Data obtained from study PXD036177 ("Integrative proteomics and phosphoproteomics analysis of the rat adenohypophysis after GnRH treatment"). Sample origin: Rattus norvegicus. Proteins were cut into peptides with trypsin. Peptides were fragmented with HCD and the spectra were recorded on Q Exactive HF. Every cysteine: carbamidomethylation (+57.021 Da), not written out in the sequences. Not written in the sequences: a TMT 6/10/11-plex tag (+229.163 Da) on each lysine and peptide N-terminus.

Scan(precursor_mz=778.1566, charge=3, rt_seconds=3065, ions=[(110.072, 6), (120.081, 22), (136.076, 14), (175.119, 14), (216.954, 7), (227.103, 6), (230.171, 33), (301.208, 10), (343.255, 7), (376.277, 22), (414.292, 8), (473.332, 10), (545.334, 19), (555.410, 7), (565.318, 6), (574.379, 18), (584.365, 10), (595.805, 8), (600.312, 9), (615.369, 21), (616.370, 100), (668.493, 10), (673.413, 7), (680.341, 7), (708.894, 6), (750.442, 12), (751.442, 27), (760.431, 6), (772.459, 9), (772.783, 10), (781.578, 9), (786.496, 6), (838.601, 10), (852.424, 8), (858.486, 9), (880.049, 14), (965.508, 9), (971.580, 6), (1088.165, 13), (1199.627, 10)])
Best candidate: AVSELELLGFIKPTK - 0.90
Molecular formula: C101[13C]12H189N20[15N]3O28; Calculated mass: 2331.4386 Da; Precursor mass error: +4.0 ppm; Matched intensity: 24%; Cleavages seen: 5 of 14; Taxon: Rattus norvegicus
Identified fragments: 230.171 [tag ion], 120.081 [Imm-F], 376.277 [y(1)], 574.379 [y(3)], 880.049 [b(12)^2], 301.208 [b(1)], 858.486 [b(6)], 971.580 [b(7)]